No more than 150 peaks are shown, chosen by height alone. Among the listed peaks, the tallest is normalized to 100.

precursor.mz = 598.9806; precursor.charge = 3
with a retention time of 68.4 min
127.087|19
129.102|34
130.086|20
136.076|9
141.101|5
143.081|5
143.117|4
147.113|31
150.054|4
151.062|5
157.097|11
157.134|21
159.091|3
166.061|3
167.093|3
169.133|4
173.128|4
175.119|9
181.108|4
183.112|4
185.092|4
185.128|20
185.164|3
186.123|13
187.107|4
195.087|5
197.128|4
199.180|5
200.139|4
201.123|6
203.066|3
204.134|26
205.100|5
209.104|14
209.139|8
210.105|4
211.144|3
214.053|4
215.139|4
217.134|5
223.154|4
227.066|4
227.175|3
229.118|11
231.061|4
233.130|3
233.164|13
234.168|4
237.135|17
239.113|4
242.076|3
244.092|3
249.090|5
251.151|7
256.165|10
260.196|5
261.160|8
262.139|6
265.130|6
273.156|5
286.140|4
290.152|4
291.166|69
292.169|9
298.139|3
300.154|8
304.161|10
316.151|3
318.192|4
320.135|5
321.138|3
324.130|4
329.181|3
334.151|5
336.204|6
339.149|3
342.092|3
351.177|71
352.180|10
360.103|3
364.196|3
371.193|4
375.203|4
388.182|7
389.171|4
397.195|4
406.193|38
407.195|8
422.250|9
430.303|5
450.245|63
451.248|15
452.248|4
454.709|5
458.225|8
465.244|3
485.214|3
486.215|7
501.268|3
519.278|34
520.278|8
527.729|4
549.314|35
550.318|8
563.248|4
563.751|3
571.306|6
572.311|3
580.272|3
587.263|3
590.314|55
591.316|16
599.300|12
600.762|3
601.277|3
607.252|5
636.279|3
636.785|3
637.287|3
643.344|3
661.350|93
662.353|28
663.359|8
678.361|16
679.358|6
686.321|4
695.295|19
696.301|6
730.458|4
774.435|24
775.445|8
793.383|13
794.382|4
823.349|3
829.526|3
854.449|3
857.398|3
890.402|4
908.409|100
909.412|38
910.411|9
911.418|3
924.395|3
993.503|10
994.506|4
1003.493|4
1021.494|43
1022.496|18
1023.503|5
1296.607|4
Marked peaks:
129.102  y1-H2O
130.086  y1-NH3
143.081  internal AA
147.113  y1
157.134  internal LA-CO
185.128  internal LA
186.123  a2
187.107  y2-NH3
195.087  y4-NH3^2
199.180  internal LL-CO
201.123  internal VE-CO
203.066  internal DS
204.134  y2
209.139  internal VH-CO
227.175  internal LL
229.118  internal VE
231.061  internal DD
237.135  internal VH
256.165  internal LAA
273.156  y3-H2O
291.166  y3
292.169  y3 M+1
298.139  internal LDS-H2O
300.154  internal ALD
316.151  internal LDS
336.204  internal VHV
342.092  internal EDD-H2O
351.177  b3
352.180  b3 M+1
360.103  internal EDD
371.193  internal AALD
388.182  y4-H2O
397.195  b7^2
406.193  y4
407.195  y4 M+1
422.250  a4
450.245  b4
451.248  b4 M+1
452.248  b4 M+2
454.709  b8^2
465.244  internal HVVE
501.268  y5-H2O
519.278  y5
520.278  y5 M+1
549.314  b5
550.318  b5 M+1
590.314  y6
591.316  y6 M+1
643.344  y7-H2O
661.350  y7
662.353  y7 M+1
663.359  y7 M+2
678.361  b6
679.358  b6 M+1
774.435  y8
775.445  y8 M+1
793.383  b7
794.382  b7 M+1
890.402  b8-H2O
908.409  b8
909.412  b8 M+1
910.411  b8 M+2
911.418  b8 M+3
993.503  a9
994.506  a9 M+1
1021.494  b9
1022.496  b9 M+1
1023.503  b9 M+2
Best match: [+57.0215]-GVHVVEDDLLAALDSGK [40%]; else GVH[+57.0215]VVEDDLLAALDSGK [35%]

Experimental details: The biological material was derived from Escherichia coli. Enzymatic digestion was performed using trypsin. Measured on Q Exactive (HCD).